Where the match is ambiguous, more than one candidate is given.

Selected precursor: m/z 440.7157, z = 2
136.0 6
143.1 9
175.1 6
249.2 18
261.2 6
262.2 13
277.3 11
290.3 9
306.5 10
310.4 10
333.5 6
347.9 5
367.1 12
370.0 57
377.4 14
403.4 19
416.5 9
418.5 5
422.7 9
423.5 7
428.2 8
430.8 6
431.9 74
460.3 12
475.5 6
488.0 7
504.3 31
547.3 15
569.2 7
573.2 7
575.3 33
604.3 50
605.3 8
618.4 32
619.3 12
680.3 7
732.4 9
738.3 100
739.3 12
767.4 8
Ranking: {"AAYAPEMK": "90%"}
Formula: C39H61N9O12S | Error: +0.9 ppm | Share of listed intensity explained: 48% | Taxon: Bemisia tabaci | Measured neutral mass: 879.417 Da | Order not fixed by the main ion series: P5-K8
Fragment annotation: {"imm. Y": 136.0, "b2+": 143.1, "y2-NH3+": 261.2, "y6++": 370.0, "precursor-H2O++": 431.9, "y4+": 504.3, "y5+": 575.3, "y6+": 738.3, "y6+ 13C": 739.3}

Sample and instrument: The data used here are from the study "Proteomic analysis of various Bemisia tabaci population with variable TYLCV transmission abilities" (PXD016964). Sample: Bemisia tabaci. Recorded for this sample: material: whole adult insects; medium: cotton seedlings. The digesting enzyme was trypsin. Analysis was carried out on LTQ Orbitrap Velos. MS2 resolution: low (0.5 m/z tolerance).